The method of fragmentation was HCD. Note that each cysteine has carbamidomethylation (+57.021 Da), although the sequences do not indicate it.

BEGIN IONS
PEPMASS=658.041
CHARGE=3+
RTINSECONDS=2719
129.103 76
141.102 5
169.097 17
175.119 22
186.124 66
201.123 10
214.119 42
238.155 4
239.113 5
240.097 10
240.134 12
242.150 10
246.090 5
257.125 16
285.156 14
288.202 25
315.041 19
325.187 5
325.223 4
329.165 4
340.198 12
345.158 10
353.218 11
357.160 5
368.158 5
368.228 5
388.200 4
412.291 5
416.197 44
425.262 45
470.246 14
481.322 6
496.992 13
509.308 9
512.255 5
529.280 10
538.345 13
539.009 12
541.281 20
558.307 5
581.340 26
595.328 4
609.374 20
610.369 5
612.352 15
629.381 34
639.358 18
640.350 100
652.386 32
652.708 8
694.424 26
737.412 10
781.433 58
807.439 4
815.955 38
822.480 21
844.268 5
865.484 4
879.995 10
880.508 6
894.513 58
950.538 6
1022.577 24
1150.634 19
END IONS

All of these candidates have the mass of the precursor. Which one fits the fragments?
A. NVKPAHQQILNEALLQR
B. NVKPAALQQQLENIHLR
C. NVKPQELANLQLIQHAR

B, which is NVKPAALQQQLENIHLR. Matched b and y ion counts: 4 for A, 16 for B and 5 for C.

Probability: 99%
Peak identities:
| m/z | ion |
|---|---|
| 186.124 | a2 |
| 781.433 | y6 |
| 894.513 | y7 |
| 425.262 | y3 |
| 214.119 | b2 |
| 815.955 | y14^2 |
| 652.386 | y5 |
| 581.340 | b6 |
| 694.424 | b7 |
| 288.202 | y2 |
| 1022.577 | y8 |
| 175.119 | y1 |
| 822.480 | b8 |
| 1150.634 | y9 |
| 169.097 | internal PA |
| 257.125 | internal QQ |
| 538.345 | y4 |
| 240.134 | internal PAA |
| 353.218 | internal PAAL |
| 242.150 | internal LQ |
| 879.995 | y15^2 |
| 950.538 | b9 |
| 141.102 | internal PA-28 |
| 325.187 | b3-17 |
| 368.228 | internal KPAA |
| 807.439 | y14-17^2 |
| 325.223 | internal VKP |